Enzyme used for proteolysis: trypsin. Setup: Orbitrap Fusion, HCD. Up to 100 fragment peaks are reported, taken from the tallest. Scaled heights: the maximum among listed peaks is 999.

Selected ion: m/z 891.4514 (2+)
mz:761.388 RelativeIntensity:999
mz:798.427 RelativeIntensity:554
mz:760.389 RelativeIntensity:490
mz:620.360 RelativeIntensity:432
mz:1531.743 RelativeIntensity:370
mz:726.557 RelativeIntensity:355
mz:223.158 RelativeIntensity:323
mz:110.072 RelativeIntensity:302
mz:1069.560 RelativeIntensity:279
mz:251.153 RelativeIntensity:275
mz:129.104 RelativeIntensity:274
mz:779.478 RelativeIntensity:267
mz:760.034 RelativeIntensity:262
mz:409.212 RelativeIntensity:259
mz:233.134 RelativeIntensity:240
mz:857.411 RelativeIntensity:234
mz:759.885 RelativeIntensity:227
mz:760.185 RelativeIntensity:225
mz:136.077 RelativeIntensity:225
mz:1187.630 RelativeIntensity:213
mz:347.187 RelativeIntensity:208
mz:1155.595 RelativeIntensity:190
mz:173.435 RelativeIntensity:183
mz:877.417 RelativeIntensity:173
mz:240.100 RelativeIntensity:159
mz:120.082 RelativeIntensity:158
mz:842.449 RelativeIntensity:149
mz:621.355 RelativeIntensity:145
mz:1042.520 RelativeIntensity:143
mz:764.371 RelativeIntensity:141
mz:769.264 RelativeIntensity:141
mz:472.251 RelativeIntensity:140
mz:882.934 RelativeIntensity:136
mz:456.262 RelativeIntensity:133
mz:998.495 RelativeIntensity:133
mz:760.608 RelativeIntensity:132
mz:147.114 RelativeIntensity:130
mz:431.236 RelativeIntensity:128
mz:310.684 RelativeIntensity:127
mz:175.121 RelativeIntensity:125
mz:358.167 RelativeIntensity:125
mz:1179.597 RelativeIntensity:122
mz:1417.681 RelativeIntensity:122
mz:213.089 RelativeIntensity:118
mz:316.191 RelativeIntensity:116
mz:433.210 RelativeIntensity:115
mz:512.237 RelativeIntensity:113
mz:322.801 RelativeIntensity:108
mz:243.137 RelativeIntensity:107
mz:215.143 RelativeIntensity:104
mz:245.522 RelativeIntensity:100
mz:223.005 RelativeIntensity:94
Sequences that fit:
* HLNFDIENPNWINR, probability 0.90
Elemental formula: C80H116N24O23 | Calculated monoisotopic mass: 1780.8645 Da | Explained intensity: 22% | Neutral mass: 1780.888 Da | Stretches of unproven order: H1-L2, F4-D5, E7-N13
Annotation:
* 1531.74 = y12
* 223.16 = a2
* 110.07 = imm H
* 251.15 = b2
* 347.19 = b3-H2O
* 1155.60 = y9
* 120.08 = imm F
* 1042.52 = y8
* 882.93 = p-NH3^2
* 175.12 = y1
* 358.17 = internal DIE
* 1417.68 = y11